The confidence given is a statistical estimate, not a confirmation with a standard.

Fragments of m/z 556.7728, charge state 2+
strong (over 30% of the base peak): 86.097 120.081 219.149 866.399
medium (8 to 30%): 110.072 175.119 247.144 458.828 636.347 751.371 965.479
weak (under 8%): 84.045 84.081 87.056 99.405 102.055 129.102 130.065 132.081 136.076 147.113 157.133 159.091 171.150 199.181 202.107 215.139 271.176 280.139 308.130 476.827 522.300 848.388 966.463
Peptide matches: {"FVDDNSFIR": "firm"}
Modifications: none
Matched intensity: 79%
Bond coverage: 6 of 8
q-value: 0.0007
Precursor neutral mass: 1111.531 Da
Order taken from the database: S6-I8
Ions assigned: y1 = 175.12 | y4 = 522.30 | y5 = 636.35 | y6 = 751.37 | y7 = 866.40 | y8 = 965.48 | b2 = 247.14 | y2-NH3 = 271.18 | y7-H2O = 848.39 | a2 = 219.15 | imm(L/I) = 86.10 | imm(N) = 87.06 | imm(F) = 120.08

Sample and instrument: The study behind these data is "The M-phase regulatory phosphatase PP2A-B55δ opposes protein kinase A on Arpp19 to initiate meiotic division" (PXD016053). The biological source of the sample is Xenopus laevis. Enzyme: trypsin. The instrument was Q Exactive Plus.